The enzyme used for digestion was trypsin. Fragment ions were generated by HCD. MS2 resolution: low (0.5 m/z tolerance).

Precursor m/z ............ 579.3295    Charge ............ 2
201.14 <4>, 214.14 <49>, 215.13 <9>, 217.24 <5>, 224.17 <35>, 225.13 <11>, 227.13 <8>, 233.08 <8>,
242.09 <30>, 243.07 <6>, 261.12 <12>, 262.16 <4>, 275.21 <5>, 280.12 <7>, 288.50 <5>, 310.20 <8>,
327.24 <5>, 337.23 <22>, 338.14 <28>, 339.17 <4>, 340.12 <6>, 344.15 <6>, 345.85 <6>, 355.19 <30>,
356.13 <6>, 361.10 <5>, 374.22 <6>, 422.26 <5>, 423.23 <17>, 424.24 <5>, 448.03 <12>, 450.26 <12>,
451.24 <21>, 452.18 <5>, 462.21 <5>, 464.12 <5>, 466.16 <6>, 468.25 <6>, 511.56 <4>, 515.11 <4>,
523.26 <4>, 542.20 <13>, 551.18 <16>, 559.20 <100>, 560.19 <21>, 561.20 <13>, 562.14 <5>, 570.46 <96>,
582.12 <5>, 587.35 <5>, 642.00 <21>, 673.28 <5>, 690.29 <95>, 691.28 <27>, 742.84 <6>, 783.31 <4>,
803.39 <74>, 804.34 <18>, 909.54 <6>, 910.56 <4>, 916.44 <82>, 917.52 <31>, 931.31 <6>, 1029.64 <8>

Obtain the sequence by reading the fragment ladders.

Precursor: m/z 579.3295; charge: 2+; neutral mass: 1156.644 Da.

y ladder, read from the C-terminal end, beginning with water plus a proton (19.018):
y2 361.10: +342.08 = possibly R + W
y3 462.21: +101.11 = T
y4 559.20: +96.99 = P
y5 690.29: +131.09 = M
y6 803.39: +113.10 = L/I
y7 916.44: +113.05 = L/I
y8 1029.64: +113.20 = L/I
From the end of the y ladder to the whole peptide (MH+): 128.01 = K/Q

b ladder from the N-terminus, baseline proton = 1.007:
b2 242.09: +241.08 = possibly K/Q + L/I
b3 355.19: +113.10 = L/I
b4 468.25: +113.06 = L/I

Sequence with mass gaps: (K/Q)LLLMPT<gap 342.08>. Read L as L or I.

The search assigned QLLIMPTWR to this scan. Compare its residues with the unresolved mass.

Gap 342.08 -> WR (342.180)
Calculated mass 1156.643 Da; observed 1156.644 Da.

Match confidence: very high
Peak annotations: a(2) at 214.14; b(2)-H2O at 224.17; b(2) at 242.09; y(4)(2+) at 280.12; a(3) at 327.24; b(3)-H2O at 337.23; b(3)-NH3 at 338.14; y(2)-NH3 at 344.15; b(3) at 355.19; b(3) 13C at 356.13; y(2) at 361.10; b(4)-H2O at 450.26; b(4)-NH3 at 451.24; b(4)-NH3 13C at 452.18; y(3) at 462.21; b(4) at 468.25; y(4)-NH3 at 542.20; y(4) at 559.20; y(4) 13C at 560.19; precursor-H2O(2+) at 570.46; y(5)-NH3 at 673.28; y(5) at 690.29; y(5) 13C at 691.28; y(6) at 803.39; y(6) 13C at 804.34; y(7) at 916.44; y(7) 13C at 917.52; y(8) at 1029.64